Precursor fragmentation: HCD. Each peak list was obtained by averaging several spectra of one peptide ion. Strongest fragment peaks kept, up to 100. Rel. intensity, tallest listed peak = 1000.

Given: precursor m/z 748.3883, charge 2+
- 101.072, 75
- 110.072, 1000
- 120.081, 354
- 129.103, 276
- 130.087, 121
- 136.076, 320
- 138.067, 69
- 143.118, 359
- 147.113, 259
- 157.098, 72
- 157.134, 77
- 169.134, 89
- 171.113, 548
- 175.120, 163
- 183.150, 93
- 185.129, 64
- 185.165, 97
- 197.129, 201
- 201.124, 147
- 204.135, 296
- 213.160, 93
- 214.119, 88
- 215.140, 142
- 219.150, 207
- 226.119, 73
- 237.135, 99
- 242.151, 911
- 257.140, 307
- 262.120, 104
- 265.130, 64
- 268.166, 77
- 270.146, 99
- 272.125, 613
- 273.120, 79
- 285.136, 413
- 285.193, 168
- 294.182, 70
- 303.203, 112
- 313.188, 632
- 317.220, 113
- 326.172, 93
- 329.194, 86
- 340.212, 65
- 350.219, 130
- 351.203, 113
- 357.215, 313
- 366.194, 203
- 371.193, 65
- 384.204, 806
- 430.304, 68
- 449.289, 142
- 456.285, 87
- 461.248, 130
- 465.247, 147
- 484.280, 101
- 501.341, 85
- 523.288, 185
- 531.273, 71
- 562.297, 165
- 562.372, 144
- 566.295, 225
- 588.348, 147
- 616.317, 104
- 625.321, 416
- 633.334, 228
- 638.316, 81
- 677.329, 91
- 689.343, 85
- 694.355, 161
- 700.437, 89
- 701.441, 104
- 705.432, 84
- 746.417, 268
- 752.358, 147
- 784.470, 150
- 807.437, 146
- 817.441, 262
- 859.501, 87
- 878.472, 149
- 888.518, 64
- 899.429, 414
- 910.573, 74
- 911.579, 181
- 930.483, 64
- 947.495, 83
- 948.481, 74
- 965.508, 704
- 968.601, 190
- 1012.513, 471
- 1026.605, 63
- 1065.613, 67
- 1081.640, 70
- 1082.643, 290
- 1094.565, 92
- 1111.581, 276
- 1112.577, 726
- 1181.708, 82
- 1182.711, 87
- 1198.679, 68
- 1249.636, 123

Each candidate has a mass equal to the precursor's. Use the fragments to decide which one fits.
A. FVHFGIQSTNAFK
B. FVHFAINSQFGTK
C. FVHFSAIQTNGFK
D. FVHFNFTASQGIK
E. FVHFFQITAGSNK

C, peptide FVHFSAIQTNGFK.

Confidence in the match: 99%
Explained peaks:
110.072: immonium H
384.204: b3
1112.577: y10
965.508: y9
313.188: AIQ internal
625.321: y11^2+
120.081: immonium F
129.103: y1-H2O
147.113: y1
566.295: y5
219.150: a2
366.194: b3-H2O
694.355: y6
878.472: y8
465.247: y4
807.437: y7
1249.636: y11
130.087: y1-NH3
351.203: y3
616.317: y11-H2O^2+
1094.565: y10-H2O
677.329: y6-NH3
689.343: b6
947.495: y9-H2O
273.120: TNG internal
101.072: immonium Q
948.481: y9-NH3
531.273: b4
294.182: y2
930.483: b8